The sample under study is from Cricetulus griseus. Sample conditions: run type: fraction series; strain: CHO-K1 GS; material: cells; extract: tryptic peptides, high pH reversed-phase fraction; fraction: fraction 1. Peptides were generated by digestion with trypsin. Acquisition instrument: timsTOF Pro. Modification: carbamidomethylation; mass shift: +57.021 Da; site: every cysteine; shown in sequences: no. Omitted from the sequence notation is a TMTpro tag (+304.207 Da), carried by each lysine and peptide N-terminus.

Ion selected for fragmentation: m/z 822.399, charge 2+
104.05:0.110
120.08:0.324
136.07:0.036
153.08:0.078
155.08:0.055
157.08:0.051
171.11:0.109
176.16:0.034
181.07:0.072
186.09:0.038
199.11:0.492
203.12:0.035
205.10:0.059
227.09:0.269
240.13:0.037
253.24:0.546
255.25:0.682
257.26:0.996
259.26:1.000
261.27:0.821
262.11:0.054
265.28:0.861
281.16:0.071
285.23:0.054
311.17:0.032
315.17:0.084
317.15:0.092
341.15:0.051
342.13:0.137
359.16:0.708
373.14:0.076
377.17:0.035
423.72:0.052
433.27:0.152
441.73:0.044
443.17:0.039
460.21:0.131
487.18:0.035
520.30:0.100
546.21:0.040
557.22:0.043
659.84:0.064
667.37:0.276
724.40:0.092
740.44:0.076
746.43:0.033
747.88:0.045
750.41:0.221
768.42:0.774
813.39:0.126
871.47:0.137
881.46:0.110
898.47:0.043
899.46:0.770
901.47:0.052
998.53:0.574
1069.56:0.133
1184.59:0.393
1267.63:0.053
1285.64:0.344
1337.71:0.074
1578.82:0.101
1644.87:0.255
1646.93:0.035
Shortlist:
1. QSFTMVADTPEN	very high, 99%
Modifications: only the fixed ones
Formula: C64[13C]7H111N15[15N]2O25S
Bond coverage: 10 of 11
Observed mass: 1642.783 Da
Cleavage: one end was not made by the enzyme
Assignments: [(262.11, "y2"), (359.16, "y3"), (460.21, "y4"), (433.27, "b1"), (520.30, "b2"), (667.37, "b3"), (768.42, "b4"), (899.46, "b5"), (998.53, "b6"), (1069.56, "b7"), (1184.59, "b8"), (1285.64, "b9"), (342.13, "y3-NH3"), (443.17, "y4-NH3"), (557.22, "y5-H2O"), (750.41, "b4-H2O"), (881.46, "b5-H2O"), (1267.63, "b9-H2O"), (871.47, "a5"), (813.39, "prec-H2O^2"), (171.11, "internal VA"), (199.11, "internal TP"), (104.05, "imm. M"), (120.08, "imm. F")]